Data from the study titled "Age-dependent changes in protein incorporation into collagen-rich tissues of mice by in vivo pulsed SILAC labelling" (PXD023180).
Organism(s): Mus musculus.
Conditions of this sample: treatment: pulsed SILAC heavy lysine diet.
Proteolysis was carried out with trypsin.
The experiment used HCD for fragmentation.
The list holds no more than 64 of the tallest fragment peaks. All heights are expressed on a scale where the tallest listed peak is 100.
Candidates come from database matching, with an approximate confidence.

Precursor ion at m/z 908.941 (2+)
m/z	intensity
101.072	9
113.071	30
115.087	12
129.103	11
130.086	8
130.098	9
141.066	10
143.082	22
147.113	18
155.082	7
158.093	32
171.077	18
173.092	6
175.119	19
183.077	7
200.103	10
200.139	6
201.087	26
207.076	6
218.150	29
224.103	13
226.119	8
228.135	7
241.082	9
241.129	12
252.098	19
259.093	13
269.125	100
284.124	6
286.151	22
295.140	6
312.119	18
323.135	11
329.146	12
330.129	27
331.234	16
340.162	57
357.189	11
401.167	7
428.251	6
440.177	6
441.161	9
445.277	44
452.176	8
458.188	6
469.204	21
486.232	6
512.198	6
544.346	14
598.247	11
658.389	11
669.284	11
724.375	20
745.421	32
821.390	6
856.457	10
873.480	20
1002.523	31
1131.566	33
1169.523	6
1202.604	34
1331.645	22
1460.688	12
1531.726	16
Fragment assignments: 147.113 is y1 +K, 218.150 is y2 +A, 331.234 is y3 +L, 445.277 is y4 +N, 544.346 is y5 +V, 658.389 is y6 +N, 745.421 is y7 +S, 873.480 is y8 +Q, 1002.523 is y9 +E, 1131.566 is y10 +E, 1202.604 is y11 +A, 1331.645 is y12 +E, 1460.688 is y13 +E, 1531.726 is y14 +A, 286.151 is b2 +R(cit)Q, 357.189 is b3 +A, 486.232 is b4 +E, 129.103 is y1-H2O, 130.086 is y1-NH3, 200.139 is y2-H2O, 428.251 is y4-NH3, 856.457 is y8-NH3, 821.390 is y15-H2O++, 269.125 is b2-NH3, 340.162 is b3-NH3, 469.204 is b4-NH3, 598.247 is b5-NH3, 669.284 is b6-NH3, 130.098 is a1, 173.092 is int(AE-CO), 183.077 is int(AE-H2O), 200.103 is int(QA), 201.087 is int(AE), 228.135 is int(NL), 241.082 is int(EE-H2O), 259.093 is int(EE), 312.119 is int(AEE-H2O), 329.146 is int(QAE), 330.129 is int(AEE), 401.167 is int(AEEA), 458.188 is int(QAEE), 101.072 is Imm-Q
Candidates: {"R(cit)QAEEAEEQSNVNLAK": "good, 90%"}
Modified residues: citrullination on R1; Molecular formula: C73H121N23O31; Calculated monoisotopic mass: 1815.8599 Da; Intensity explained: 73%; Backbone bonds with an ion: 14 of 15; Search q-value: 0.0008; Residues the ladder does not order: R1-Q2